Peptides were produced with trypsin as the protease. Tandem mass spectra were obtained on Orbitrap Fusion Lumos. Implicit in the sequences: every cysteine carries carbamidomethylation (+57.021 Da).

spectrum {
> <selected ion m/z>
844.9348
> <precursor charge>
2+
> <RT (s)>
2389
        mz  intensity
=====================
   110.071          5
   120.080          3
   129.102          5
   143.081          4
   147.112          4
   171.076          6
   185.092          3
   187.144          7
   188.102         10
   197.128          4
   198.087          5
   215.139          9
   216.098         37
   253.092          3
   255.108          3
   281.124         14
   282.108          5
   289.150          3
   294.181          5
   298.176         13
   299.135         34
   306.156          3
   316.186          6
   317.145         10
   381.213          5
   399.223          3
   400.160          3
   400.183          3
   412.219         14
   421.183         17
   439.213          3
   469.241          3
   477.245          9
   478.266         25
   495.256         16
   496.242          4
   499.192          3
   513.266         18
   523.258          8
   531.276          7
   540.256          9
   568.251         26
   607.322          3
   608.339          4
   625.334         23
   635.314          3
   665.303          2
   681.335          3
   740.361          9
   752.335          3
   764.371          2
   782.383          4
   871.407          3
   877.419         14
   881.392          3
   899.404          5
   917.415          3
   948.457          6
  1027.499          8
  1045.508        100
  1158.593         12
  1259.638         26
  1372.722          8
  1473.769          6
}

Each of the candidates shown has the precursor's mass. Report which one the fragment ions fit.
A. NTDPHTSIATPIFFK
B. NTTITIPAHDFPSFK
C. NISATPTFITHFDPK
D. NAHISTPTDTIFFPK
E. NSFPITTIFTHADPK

B: NTTITIPAHDFPSFK. Looking at matched b and y ions, we get 4 for A, 18 for B, 1 for C, 2 for D and 2 for E.

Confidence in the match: almost certain
Fragment annotation: {"imm(H)": 110.071, "imm(F)": 120.080, "y1-H2O": 129.102, "y1": 147.112, "int PS": 185.092, "int TI-CO": 187.144, "a2": 188.102, "int TI-H2O": 197.128, "b2-H2O": 198.087, "int TI": 215.139, "b2": 216.098, "int HD": 253.092, "a3": 289.150, "y2": 294.181, "int TTI-H2O": 298.176, "b3-H2O": 299.135, "int PAH": 306.156, "int TTI": 316.186, "b3": 317.145, "y3": 381.213, "int HDF": 400.160, "b4-H2O": 412.219, "int PAHD": 421.183, "y7^2+": 439.213, "y4": 478.266, "b5-H2O": 513.266, "y9^2+": 523.258, "b5": 531.276, "int PAHDF": 568.251, "y5-H2O": 607.322, "y5": 625.334, "int PAHDFP": 665.303, "y6": 740.361, "y7": 877.419, "y8": 948.457, "y9-H2O": 1027.499, "y9": 1045.508, "y10": 1158.593, "y11": 1259.638, "y12": 1372.722, "y13": 1473.769}